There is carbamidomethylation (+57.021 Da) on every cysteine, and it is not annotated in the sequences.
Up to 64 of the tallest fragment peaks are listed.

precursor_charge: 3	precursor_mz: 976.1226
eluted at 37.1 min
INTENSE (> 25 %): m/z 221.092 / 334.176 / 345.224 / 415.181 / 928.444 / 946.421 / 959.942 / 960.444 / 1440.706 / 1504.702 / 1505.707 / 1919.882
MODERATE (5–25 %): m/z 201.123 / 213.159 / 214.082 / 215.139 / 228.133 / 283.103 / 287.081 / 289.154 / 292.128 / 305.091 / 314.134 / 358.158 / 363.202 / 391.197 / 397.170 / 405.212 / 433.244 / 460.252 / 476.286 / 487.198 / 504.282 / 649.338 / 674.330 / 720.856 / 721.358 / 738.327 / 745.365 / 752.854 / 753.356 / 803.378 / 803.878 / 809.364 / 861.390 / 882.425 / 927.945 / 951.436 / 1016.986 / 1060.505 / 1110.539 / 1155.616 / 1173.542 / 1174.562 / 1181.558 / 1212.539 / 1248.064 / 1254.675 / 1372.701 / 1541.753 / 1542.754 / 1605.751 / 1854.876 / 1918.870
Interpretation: GYIVASGCSLPTDTPFSNIHAM(ox)MDAVR
Chance of being right: 50%
Close rivals: GYIVASGCSLPTDTPFSNIHAMM(ox)DAVR - 45%
From protein: Methyltransferase MtaA/CmuA family (Cthe_2785, A3DJ55)
What each peak is (top candidate):
m/z 334.176: b(3)+
m/z 960.444: y(17)++ isotope
m/z 221.092: b(2)+
m/z 959.942: y(17)++
m/z 928.444: y(17)-CH4SO++ isotope
m/z 345.224: y(3)+
m/z 1505.707: y(13)+ isotope
m/z 1504.702: y(13)+
m/z 1919.882: y(17)+ isotope
m/z 1440.706: y(13)-CH4SO+
m/z 946.421: y(8)+
m/z 415.181: int(PTDT)
m/z 882.425: y(8)-CH4SO+
m/z 1854.876: y(17)-CH4SO+
m/z 809.364: y(7)+
m/z 753.356: y(13)++ isotope
m/z 752.854: y(13)++
m/z 927.945: y(17)-CH4SO++
m/z 433.244: b(4)+
m/z 745.365: y(7)-CH4SO+
m/z 314.134: int(PTD)
m/z 803.878: y(14)++ isotope
m/z 305.091: int(SGC)
m/z 1918.870: y(17)+
m/z 738.327: y(6)+
m/z 951.436: y(17)-NH3++
m/z 803.378: y(14)++
m/z 504.282: b(5)+
m/z 721.358: y(13)-CH4SO++ isotope
m/z 674.330: y(6)-CH4SO+
m/z 1605.751: y(14)+
m/z 720.856: y(13)-CH4SO++
m/z 460.252: y(4)+
m/z 1542.754: y(14)-CH4SO+ isotope
m/z 1541.753: y(14)-CH4SO+
m/z 287.081: int(SGC-H2O)
m/z 476.286: a(5)+
m/z 1173.542: y(10)+

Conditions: A cellulose-degrading, methane-producing microbial consortium (SEM1b) enriched from a biogas reactor was grown on spruce cellulose and sampled over its life cycle at eight time points in triplicate flasks. Metaproteomics, with metatranscriptomics and metabolomics, was used to estimate absolute protein and RNA levels and protein-to-RNA ratios per population over time. Recorded for this sample: organism: SEM1b microbial consortium (Ruminiclostridium thermocellum, Coprothermobacter proteolyticus, Methanothermobacter thermautotrophicus and others); material: cells from culture; medium: spruce cellulose medium; time: 13 h. Digestion protease: trypsin. Spectra from Q Exactive, fragmentation method HCD.